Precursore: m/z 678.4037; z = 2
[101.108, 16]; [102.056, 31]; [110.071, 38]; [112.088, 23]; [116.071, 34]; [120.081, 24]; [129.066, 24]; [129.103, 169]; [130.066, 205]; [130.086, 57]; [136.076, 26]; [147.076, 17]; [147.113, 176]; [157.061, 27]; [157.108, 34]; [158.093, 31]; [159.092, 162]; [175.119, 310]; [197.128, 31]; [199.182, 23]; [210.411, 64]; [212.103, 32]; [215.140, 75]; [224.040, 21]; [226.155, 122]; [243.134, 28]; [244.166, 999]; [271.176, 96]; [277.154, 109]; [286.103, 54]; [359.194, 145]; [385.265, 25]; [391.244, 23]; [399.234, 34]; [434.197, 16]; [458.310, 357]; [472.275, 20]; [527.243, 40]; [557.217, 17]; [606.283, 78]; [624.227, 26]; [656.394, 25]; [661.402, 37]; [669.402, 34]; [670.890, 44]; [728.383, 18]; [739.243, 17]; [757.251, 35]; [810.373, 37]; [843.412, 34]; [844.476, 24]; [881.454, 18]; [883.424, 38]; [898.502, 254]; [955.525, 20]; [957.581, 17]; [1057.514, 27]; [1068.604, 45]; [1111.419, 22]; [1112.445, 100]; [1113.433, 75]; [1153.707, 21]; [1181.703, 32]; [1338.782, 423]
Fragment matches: 102.056 E immonium | 112.088 R-NH3 immonium | 157.108 y_1-H2O+ | 158.093 y_1-NH3+ | 175.119 y_1+ | 271.176 y_2-NH3+ | 399.234 b_3+ | 458.310 y_4+ | 669.402 p-H2O++ | 844.476 y_8+ | 898.502 b_8+ | 955.525 b_9+ | 957.581 y_9+ | 1068.604 b_10+ | 1181.703 b_11+
Putative peptide: RLELGITDGLIR, probability 0.99
Modified residues: none | Molecular formula: C59H106N18O18 | Matched intensity: 26% | Backbone bonds with an ion: 6 of 11 | Protein match: Cystathionine gamma-lyase (mccB, O05394) | Location: 346-357 | Organism: Bacillus subtilis | Stretches of unproven order: R1-E3, G5-D8

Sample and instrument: In terms of species, the sample is from Bacillus subtilis subsp. subtilis str. 168. Proteins were digested with trypsin. Recorded on Q Exactive.